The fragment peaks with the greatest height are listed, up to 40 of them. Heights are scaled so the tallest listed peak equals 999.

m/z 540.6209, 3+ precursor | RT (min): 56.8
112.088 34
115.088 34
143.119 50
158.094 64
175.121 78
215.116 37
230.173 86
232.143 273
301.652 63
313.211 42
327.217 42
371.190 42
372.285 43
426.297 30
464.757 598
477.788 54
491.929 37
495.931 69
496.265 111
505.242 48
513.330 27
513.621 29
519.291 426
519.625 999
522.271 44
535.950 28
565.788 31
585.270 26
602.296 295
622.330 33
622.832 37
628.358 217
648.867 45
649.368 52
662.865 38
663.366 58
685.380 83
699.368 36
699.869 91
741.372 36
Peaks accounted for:
175.121  y1
232.143  y2
505.242  y5
602.296  y6
301.652  y6^2+
464.757  y9^2+
522.271  y10^2+
565.788  y11^2+
622.330  y12^2+
158.094  y1-NH3
215.116  y2-NH3
585.270  y6-NH3
741.372  y7-NH3
371.190  y7-NH3^2+
426.297  b2-CH4SO
513.330  b3-CH4SO
628.358  b4-CH4SO
685.380  b5-CH4SO
519.291  prec-CH4SO^3+
327.217  internal GIR
112.088  R-NH3 immonium
230.173  cleaved tag
622.832  y12^2+ 13C
Interpretation: (+229.16)-M(+15.99)LSDGIRPGSEGR
Reliability: 99%
Molecular formula: C63[13C]4H115N20[15N]O23S
Calculated monoisotopic mass: 1618.8300 Da
Bonds covered: 8 of 12
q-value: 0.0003
Source protein: Alanine--tRNA ligase (alaS, Q24UT2)
Location: 283-295
Protein's organism: Desulfitobacterium hafniense
Precursor neutral mass: 1618.841 Da
Cleavage: one end was not made by the enzyme
Residues whose order the peaks leave open: G5-R7, G9-E11

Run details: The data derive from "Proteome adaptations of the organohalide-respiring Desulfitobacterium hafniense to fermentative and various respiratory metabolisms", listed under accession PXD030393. The biological source of the sample is Desulfitobacterium hafniense DCB-2. Digest: trypsin. Spectra were acquired by HCD fragmentation; the instrument was Orbitrap Fusion Lumos.